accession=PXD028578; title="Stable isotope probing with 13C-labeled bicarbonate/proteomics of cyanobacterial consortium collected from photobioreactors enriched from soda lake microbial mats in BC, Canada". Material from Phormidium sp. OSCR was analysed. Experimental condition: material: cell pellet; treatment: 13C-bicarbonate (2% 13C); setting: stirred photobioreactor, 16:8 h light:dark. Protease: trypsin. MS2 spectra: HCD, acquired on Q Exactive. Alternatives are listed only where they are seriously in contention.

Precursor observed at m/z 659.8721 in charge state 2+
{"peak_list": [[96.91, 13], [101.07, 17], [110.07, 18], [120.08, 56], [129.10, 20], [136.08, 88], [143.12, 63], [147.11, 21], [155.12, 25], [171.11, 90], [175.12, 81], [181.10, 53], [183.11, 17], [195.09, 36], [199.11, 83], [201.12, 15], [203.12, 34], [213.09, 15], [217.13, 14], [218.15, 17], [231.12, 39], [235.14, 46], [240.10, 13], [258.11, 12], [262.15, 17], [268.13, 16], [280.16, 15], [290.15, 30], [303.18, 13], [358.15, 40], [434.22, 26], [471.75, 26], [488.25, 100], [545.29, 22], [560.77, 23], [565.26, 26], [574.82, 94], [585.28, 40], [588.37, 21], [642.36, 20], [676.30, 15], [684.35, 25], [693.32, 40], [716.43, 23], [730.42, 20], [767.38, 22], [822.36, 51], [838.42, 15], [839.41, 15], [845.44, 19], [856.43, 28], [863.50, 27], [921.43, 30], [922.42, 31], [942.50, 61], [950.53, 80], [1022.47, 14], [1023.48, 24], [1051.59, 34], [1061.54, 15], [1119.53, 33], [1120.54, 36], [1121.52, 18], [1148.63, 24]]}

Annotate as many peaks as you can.
147.11 y1, 218.15 y2, 588.37 y6, 716.43 y7, 863.50 y8, 950.53 y9, 1051.59 y10, 1148.63 y11, 574.82 y11(2+), 171.11 b2, 129.10 y1-H2O, 201.12 y2-NH3, 143.12 a2, 101.07 immonium Q, 120.08 immonium F

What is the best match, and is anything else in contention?
GIPTSFQASVLAK, confident

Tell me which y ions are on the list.
y1, y2, y6, y7, y8, y9, y10 and y11.